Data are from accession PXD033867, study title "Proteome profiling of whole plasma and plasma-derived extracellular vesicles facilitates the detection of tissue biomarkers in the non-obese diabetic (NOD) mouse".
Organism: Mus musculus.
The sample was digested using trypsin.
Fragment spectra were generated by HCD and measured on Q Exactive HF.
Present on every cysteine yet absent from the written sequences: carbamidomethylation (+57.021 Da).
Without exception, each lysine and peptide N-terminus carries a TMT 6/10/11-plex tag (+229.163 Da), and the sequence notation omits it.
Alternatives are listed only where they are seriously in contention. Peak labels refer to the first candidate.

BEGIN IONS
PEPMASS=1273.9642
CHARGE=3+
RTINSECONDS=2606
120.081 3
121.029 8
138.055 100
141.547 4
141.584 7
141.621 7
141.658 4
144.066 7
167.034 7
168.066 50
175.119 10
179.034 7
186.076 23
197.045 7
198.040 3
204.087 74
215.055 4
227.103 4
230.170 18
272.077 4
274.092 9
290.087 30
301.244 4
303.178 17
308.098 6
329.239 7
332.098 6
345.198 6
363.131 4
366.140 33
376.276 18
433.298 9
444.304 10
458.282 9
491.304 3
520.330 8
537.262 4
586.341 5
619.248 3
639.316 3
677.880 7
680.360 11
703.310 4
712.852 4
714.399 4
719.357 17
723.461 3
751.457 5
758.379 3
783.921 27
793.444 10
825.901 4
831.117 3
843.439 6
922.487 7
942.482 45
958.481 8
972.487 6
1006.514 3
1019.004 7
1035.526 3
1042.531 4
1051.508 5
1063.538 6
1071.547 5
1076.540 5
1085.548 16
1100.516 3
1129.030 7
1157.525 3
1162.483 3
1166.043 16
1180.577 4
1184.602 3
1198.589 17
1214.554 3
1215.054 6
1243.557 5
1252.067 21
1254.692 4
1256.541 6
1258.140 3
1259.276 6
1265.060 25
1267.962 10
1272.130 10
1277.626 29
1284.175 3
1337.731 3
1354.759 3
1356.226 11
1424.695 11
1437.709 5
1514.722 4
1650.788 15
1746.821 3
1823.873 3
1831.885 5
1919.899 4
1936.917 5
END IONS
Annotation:
imm. F 120.08
intact tag 230.17
a1 301.24
b1 329.24
y1 376.28
y2 433.30
b2 458.28
y3 520.33
b3 586.34
y9++ 639.32
b9++ 677.88
y4 680.36
y10++ 712.85
b4 714.40
b11++ 783.92
y5 793.44
y12++ 825.90
b5 843.44
y6 922.49
b14++ 942.48
b6 972.49
b15++ 1006.51
b17-H2O++ 1076.54
y8 1180.58
b19++ 1198.59
precursor-H2O+++ 1267.96
b20++ 1272.13
y9 1277.63
b9-NH3 1337.73
b9 1354.76
y10 1424.70
y12 1650.79
y15-NH3 1919.90
y15 1936.92
Peptide: VEQQEEILRPDTTDQGTPEFPEEELCSGK
Estimated probability: 0.99
Molecular formula: C157[13C]8H261N39[15N]2O60S
Precursor mass error: +3.8 ppm
Bonds covered: 20 of 28
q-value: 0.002
Protein match: Vitronectin (Vtn, P29788)
Precursor neutral mass: 3818.871 Da